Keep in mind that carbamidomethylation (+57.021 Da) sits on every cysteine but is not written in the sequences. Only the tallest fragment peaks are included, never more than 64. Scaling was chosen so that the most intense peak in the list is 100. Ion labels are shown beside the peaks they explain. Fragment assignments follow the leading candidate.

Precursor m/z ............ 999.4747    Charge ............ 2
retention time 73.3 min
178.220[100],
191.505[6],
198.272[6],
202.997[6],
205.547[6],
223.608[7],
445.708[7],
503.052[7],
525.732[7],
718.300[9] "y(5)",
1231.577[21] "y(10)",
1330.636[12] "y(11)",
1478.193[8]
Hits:
- (-17.03)-QQGK(+114.04)EVGETLLYYGCR (prob. 60%)
Observed mass: 1996.935 Da

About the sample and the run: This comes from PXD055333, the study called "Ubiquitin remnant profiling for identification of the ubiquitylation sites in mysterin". The sample is from Homo sapiens. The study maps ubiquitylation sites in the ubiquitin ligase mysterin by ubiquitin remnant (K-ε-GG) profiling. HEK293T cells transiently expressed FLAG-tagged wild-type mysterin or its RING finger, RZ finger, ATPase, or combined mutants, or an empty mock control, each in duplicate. Experimental condition: strain: HEK293T; material: cells; genotype: mysterin RING finger and ATPase mutant (H4014N/K2426A/K2775A) overexpression; extract: K-ε-GG ubiquitin remnant peptide enrichment. The proteins had been digested by trypsin. Peptides were fragmented with HCD and the spectra were recorded on Orbitrap Fusion Lumos.